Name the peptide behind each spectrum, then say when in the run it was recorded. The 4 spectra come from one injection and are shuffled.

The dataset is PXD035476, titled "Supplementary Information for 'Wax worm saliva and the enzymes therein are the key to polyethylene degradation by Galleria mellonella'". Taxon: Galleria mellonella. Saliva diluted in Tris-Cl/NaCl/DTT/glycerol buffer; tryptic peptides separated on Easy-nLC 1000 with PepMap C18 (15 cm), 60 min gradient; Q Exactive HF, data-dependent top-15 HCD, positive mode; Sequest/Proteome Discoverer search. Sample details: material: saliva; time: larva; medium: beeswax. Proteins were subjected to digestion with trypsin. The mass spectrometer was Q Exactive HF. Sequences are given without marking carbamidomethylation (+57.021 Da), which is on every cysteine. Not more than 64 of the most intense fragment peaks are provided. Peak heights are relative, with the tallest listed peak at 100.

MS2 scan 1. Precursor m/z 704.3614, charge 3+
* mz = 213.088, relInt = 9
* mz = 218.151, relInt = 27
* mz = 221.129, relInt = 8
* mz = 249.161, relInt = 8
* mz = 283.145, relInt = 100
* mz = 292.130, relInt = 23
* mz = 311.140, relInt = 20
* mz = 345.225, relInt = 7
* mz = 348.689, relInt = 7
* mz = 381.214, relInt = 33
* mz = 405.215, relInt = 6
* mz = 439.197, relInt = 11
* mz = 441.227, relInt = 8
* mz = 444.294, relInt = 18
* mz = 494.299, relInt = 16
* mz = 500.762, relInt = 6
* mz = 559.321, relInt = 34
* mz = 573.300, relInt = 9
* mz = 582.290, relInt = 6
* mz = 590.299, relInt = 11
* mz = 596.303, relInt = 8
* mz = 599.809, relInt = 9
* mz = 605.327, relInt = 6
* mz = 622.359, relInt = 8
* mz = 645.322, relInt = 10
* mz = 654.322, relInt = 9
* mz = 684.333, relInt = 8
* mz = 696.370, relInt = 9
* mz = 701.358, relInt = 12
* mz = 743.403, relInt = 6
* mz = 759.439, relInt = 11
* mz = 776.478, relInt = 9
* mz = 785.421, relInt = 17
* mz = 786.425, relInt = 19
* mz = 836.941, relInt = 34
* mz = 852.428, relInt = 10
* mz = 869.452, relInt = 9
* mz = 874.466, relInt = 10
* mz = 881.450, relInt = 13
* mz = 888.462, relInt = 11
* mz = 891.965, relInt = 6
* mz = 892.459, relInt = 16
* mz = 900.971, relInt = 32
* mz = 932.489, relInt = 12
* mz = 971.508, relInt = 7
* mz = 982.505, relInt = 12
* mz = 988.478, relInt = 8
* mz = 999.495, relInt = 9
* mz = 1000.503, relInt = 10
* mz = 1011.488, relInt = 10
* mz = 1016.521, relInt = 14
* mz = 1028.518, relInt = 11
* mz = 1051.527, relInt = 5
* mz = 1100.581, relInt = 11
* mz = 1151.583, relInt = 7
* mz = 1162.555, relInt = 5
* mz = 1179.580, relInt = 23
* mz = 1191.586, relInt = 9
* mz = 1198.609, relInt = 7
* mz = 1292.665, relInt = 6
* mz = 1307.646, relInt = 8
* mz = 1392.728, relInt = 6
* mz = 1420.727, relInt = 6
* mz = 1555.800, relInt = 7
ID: FYQTSLRDPAFYQLYAK
Confidence: 0.99
Peak assignments: 218.151 = y(2); 381.214 = y(3); 494.299 = y(4); 622.359 = y(5); 785.421 = y(6); 932.489 = y(7); 1100.581 = y(9); 836.941 = y(14)++; 900.971 = y(15)++; 982.505 = y(16)++; 311.140 = b(2); 439.197 = b(3); 1011.488 = b(8); 1179.580 = b(10); 590.299 = b(10)++; 605.327 = y(5)-NH3; 891.965 = y(15)-H2O++; 892.459 = y(15)-NH3++; 1162.555 = b(10)-NH3; 283.145 = a(2); 1151.583 = a(10); 213.088 = int(DP); 292.130 = int(YQ); 405.215 = int(YQL)
Retention time: 47.5 min

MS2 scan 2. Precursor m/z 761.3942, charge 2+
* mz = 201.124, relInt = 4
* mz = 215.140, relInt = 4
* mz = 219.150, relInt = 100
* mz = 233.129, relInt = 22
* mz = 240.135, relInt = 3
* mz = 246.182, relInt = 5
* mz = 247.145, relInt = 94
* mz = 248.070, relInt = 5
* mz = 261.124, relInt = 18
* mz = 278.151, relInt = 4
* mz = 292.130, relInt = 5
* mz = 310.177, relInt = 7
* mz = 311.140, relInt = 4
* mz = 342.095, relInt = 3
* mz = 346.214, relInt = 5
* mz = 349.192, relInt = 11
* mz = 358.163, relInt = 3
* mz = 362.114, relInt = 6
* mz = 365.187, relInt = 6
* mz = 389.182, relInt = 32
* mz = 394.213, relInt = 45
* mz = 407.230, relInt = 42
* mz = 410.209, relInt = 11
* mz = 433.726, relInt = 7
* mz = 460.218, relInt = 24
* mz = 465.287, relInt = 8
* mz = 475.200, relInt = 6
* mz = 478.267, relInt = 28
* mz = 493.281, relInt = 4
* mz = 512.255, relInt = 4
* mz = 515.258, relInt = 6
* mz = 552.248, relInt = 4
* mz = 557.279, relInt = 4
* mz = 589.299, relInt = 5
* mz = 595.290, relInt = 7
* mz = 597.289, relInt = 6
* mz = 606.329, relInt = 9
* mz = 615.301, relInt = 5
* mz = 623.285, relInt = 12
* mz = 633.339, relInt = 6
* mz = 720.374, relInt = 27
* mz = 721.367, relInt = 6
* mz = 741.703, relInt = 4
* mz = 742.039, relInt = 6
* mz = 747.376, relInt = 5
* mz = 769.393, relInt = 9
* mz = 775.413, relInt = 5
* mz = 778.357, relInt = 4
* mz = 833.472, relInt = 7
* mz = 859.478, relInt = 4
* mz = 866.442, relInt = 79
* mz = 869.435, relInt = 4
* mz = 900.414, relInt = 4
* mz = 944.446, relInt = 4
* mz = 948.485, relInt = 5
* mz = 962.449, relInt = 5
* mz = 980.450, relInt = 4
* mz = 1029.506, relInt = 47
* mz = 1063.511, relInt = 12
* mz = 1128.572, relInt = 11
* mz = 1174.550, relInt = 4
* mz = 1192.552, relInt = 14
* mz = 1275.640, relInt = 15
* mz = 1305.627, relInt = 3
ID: FVFVYPYQAPYK
Confidence: 0.99
Peak assignments: 310.177 = y(2); 407.230 = y(3); 478.267 = y(4); 606.329 = y(5); 769.393 = y(6); 866.442 = y(7); 433.726 = y(7)++; 1029.506 = y(8); 515.258 = y(8)++; 1128.572 = y(9); 1275.640 = y(10); 247.145 = b(2); 394.213 = b(3); 493.281 = b(4); 589.299 = y(5)-NH3; 219.150 = a(2); 465.287 = a(4); 233.129 = int(YP-CO); 261.124 = int(YP); 292.130 = int(YQ); 346.214 = int(VFV); 389.182 = int(PYQ); 410.209 = int(FVY); 460.218 = int(PYQA); 552.248 = int(YPYQ)
Retention time: 51.9 min

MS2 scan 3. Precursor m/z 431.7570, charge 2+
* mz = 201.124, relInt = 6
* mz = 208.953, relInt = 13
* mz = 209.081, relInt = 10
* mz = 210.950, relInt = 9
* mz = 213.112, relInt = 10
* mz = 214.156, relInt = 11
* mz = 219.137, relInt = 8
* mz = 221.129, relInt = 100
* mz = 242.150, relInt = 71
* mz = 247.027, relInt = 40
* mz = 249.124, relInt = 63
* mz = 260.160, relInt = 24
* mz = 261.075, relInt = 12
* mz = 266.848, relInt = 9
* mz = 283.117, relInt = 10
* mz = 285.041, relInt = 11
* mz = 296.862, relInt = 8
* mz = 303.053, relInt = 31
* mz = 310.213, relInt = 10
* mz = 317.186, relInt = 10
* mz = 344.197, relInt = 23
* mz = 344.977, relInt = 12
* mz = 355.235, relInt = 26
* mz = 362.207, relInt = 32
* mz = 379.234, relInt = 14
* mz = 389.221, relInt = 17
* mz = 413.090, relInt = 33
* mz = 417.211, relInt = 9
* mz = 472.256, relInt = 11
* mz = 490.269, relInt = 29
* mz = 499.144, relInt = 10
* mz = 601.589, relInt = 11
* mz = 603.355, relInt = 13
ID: TFLQLLQ
Confidence: 0.85
Also possible: other (prob. 0.15)
Peak assignments: 260.160 = y(2); 249.124 = b(2); 362.207 = b(3); 490.269 = b(4); 603.355 = b(5); 242.150 = y(2)-H2O; 355.235 = y(3)-H2O; 344.197 = b(3)-H2O; 472.256 = b(4)-H2O; 221.129 = a(2); 389.221 = int(FLQ)
Retention time: 60.9 min

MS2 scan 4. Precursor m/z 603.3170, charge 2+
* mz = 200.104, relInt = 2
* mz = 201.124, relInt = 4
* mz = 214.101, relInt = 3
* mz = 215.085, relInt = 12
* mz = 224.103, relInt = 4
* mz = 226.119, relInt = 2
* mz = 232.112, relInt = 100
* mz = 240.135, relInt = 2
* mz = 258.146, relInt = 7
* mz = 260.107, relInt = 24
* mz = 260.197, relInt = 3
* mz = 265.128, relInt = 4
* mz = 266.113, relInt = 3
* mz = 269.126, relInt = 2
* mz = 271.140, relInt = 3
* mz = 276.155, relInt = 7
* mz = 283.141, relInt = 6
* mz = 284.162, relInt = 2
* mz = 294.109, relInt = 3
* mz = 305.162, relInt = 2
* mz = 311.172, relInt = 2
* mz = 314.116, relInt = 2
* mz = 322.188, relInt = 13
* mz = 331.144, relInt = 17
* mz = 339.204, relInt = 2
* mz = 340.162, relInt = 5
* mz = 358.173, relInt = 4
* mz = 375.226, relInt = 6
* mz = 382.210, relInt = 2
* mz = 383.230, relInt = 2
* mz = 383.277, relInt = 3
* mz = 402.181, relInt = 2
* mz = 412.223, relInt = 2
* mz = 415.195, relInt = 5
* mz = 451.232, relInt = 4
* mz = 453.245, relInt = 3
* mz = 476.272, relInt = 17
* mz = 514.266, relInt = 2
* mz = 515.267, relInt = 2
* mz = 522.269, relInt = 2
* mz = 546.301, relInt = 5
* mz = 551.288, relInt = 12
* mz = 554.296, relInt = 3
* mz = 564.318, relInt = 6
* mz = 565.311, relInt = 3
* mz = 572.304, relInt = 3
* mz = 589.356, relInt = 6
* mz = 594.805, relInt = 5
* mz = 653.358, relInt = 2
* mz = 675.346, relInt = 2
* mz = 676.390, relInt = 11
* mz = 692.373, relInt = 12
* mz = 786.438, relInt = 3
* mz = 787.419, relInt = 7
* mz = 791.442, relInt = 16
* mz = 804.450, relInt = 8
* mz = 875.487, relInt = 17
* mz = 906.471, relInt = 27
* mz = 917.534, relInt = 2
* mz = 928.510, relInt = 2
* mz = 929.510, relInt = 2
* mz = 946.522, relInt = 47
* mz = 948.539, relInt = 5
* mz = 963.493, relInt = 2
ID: CVAAQSITVEK
Confidence: 0.99
Peak assignments: 276.155 = y(2); 375.226 = y(3); 476.272 = y(4); 589.356 = y(5); 676.390 = y(6); 804.450 = y(7); 875.487 = y(8); 946.522 = y(9); 260.107 = b(2); 331.144 = b(3); 402.181 = b(4); 258.146 = y(2)-H2O; 786.438 = y(7)-H2O; 787.419 = y(7)-NH3; 928.510 = y(9)-H2O; 232.112 = a(2); 594.805 = prec-NH3++; 200.104 = int(AQ); 201.124 = int(SI); 271.140 = int(AAQ); 358.173 = int(AAQS); 929.510 = y(9)-H2O isotope
Retention time: 14.2 min